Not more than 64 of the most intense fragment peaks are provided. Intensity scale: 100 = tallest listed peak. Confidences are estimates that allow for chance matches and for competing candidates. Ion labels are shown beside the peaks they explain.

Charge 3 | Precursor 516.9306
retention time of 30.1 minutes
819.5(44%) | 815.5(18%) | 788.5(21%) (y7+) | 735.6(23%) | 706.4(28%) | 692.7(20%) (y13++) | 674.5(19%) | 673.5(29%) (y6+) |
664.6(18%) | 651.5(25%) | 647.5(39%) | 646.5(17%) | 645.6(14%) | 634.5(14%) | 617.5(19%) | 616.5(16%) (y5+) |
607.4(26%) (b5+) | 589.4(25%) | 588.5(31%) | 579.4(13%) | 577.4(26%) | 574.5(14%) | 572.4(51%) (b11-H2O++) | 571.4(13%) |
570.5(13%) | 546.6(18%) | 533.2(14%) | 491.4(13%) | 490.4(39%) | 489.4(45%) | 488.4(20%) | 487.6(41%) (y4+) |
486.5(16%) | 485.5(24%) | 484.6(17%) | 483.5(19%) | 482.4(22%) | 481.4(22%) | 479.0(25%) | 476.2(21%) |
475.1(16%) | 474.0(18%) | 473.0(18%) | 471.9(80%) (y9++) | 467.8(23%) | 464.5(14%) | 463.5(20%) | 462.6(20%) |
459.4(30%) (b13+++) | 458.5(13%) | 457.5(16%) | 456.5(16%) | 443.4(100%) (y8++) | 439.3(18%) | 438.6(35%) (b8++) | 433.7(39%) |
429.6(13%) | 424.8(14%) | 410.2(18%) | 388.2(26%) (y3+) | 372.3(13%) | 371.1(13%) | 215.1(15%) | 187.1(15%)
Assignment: [Formyl]-HKEAIGPDGEVVNR
Posterior probability: 75%
Next best: HK[Formyl]EAIGPDGEVVNR, probability 15%
Localization is not certain.
Precursor neutral mass: 1547.770 Da

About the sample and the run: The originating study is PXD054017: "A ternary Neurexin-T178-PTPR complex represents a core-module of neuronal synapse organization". The study's record names Mus musculus and Rattus norvegicus. Sample conditions: material: brain membrane fraction; treatment: affinity purification with anti-RTN4R; method: Orbitrap Elite, CID top10. Peptides were produced with trypsin as the protease. Low-resolution MS/MS; allow 0.5 m/z on fragment masses.